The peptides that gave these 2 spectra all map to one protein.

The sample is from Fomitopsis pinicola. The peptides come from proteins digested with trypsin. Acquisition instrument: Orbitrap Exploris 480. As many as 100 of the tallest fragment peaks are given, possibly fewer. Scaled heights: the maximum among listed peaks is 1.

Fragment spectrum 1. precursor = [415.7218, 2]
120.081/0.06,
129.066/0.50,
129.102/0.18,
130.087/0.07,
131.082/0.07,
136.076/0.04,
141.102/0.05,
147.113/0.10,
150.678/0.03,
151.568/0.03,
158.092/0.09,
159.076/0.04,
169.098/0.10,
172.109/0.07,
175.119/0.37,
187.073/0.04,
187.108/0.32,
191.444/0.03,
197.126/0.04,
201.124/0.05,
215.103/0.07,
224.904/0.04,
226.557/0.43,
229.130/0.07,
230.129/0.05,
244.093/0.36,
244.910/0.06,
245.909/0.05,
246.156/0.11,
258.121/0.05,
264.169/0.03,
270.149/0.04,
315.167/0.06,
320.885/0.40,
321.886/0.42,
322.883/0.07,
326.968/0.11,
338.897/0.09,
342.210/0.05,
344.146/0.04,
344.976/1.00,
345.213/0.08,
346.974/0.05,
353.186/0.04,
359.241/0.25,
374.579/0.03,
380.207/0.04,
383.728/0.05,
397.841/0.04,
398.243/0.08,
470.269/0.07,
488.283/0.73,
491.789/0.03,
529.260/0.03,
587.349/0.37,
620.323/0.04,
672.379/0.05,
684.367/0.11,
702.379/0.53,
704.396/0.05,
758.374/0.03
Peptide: GADVEIAR (confidence 0.99)
Fragment ions:
- b_2, 129.066
- y_1-NH3, 158.092
- int(AD-CO), 159.076
- y_1, 175.119
- int(AD), 187.073
- int(DV-CO), 187.108
- int(DV), 215.103
- y_2-NH3, 229.130
- b_3, 244.093
- y_2, 246.156
- y_3-NH3, 342.210
- int(DVE), 344.146
- y_3, 359.241
- y_4-H2O, 470.269
- y_4, 488.283
- y_5, 587.349
- y_6-H2O, 684.367
- y_6, 702.379

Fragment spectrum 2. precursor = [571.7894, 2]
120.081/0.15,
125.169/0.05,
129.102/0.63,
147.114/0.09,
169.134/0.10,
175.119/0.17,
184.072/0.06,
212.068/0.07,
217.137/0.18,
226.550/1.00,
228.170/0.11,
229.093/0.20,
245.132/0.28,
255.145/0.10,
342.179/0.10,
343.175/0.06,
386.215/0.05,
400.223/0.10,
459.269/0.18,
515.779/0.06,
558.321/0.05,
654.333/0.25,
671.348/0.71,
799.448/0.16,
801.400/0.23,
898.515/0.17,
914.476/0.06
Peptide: NNLFGPNPNR (confidence 0.99)
Fragment ions:
- imm(F), 120.081
- y_1, 175.119
- b_2-NH3, 212.068
- b_2, 229.093
- b_3, 342.179
- y_3, 386.215
- y_6, 654.333
- y_7, 801.400

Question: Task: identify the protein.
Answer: ATPase V1/A1 complex subunit E (FOMPIDRAFT_132605, S8FIK9, Fomitopsis schrenkii).

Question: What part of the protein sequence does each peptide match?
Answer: GADVEIAR (141-148), NNLFGPNPNR (214-223).

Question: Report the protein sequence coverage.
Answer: The peptides include 18 of the 227 residues of the protein (8%).